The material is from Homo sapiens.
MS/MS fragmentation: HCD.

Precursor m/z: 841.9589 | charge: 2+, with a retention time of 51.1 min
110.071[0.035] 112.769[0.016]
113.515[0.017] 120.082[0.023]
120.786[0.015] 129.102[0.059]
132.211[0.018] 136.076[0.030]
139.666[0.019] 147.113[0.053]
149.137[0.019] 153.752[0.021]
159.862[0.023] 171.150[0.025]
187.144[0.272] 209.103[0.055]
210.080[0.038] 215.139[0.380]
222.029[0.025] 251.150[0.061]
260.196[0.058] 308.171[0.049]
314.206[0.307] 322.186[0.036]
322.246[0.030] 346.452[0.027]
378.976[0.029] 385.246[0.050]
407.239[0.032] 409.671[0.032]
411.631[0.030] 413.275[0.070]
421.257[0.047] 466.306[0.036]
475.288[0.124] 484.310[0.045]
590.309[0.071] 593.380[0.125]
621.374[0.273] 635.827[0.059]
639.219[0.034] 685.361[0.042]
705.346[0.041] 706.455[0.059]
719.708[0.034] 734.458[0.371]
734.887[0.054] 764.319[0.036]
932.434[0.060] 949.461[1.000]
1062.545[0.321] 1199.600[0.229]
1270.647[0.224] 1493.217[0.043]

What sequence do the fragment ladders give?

At charge 2+, a precursor m/z of 841.9589 gives a neutral mass of 1681.903 Da.

Reading from the C-terminal end, the y series starts at water plus a proton (19.018):
y1 147.113: +128.095 = K
y2 260.196: +113.083 = L/I
y4 475.288: +215.092 = a gap (could be N + T, or Q + S, in either order)
y5 590.309: +115.021 = D
y6 705.346: +115.037 = D
y8 949.461: +244.115 = a gap (could be F + P, or L/I + M, in either order)
y9 1062.545: +113.084 = L/I
y10 1199.600: +137.055 = H
y11 1270.647: +71.047 = A
Spacing between the final y ion and MH+: 412.26 = residues left unassigned

b series | from N-terminus | start H+ (1.007):
b2 215.139: +214.132 = a gap (could be L/I + T, in either order)
b3 314.206: +99.067 = V
b4 413.275: +99.069 = V
b5 484.310: +71.035 = A
b6 621.374: +137.064 = H
b7 734.458: +113.084 = L/I

The steps fix [214.132 Da]VVAHL[244.115 Da]DD[215.092 Da]LK, where a mass stands for residues that they leave open. L stands for leucine or isoleucine, which have the same mass.

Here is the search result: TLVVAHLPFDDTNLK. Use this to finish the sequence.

TL weighs 214.132, for the gap of 214.132.
PF weighs 244.121, for the gap of 244.115.
TN weighs 215.091, for the gap of 215.092.
Peptide mass: 1681.904 Da (calculated).

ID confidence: 0.99
Fragment annotation: [(949.461, "y8"), (215.139, "b2"), (734.458, "b7"), (1062.545, "y9"), (314.206, "b3"), (621.374, "b6"), (187.144, "a2"), (1199.600, "y10"), (1270.647, "y11"), (593.380, "a6"), (475.288, "y4"), (590.309, "y5"), (413.275, "b4"), (251.150, "int(HL)"), (932.434, "y8-17"), (706.455, "a7"), (129.102, "y1-18"), (635.827, "y11(2+)"), (260.196, "y2"), (209.103, "int(AH)"), (734.887, "y13(2+)"), (147.113, "y1"), (308.171, "int(VAH)"), (421.257, "int(VAHL)"), (484.310, "b5"), (685.361, "y12(2+)"), (705.346, "y6"), (466.306, "b5-18"), (322.186, "int(AHL)"), (110.071, "immonium H"), (407.239, "int(VVAH)"), (120.082, "immonium F")]